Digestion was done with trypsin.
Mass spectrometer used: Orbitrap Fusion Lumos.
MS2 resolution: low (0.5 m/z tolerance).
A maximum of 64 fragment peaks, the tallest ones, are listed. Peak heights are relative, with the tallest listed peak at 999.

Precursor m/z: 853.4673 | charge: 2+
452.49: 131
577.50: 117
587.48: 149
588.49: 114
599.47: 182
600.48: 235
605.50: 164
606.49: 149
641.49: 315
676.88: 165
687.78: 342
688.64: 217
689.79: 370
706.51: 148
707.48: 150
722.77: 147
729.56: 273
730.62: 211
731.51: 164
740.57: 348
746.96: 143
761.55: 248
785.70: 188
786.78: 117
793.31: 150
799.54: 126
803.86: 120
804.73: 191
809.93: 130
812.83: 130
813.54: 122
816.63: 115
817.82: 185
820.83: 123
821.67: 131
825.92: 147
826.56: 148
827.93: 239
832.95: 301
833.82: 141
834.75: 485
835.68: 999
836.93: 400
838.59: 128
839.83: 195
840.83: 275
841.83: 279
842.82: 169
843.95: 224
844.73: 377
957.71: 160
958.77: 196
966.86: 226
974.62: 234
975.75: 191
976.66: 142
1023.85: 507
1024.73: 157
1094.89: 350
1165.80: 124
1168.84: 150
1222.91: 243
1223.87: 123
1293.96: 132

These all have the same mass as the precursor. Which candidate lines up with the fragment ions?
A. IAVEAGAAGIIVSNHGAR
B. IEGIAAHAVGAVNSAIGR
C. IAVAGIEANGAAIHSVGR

A
Counting the matched b and y ions gives 10 for A, 3 for B and 3 for C.

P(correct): 0.98
Ions assigned:
ion	m/z
b10-H2O or y8-H2O	835.68
y10	1023.85
parent-H2O^2	844.73
y11	1094.89
y7 or b9	740.57
y6	641.49
y13	1222.91
y9 or b11	966.86
y10 M+1	1024.73
y14	1293.96
y12	1165.80
y13 M+1	1223.87